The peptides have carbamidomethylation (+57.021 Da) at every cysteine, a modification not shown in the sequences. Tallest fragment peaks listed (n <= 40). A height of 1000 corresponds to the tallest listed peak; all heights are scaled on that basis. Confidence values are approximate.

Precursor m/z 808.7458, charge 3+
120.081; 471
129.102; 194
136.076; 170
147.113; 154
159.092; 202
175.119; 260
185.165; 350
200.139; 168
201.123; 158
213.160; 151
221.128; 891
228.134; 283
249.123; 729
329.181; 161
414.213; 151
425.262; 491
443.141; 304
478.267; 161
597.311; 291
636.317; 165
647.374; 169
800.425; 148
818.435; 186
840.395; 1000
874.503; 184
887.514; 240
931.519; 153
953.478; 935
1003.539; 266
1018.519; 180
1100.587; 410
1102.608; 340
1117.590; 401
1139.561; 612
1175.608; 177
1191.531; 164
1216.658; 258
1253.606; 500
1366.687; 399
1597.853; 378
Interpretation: ETDDIAGQHELIVENLNSSVLK
Estimated probability: 60%
Not ruled out: something unlisted, 40%
Observed mass: 2423.216 Da
Assigned peaks: 147.113 y1; 647.374 y6; 874.503 y8; 1003.539 y9; 1102.608 y10; 1139.561 b21²⁺; 129.102 y1-H2O; 443.141 b4-H2O; 1191.531 b11-H2O

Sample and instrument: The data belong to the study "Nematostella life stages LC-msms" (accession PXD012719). This one is from Nematostella vectensis. The proteins underwent trypsin digestion. Data were collected on Q Exactive. Fragments with a clear isotope pattern were recalculated as singly charged ions.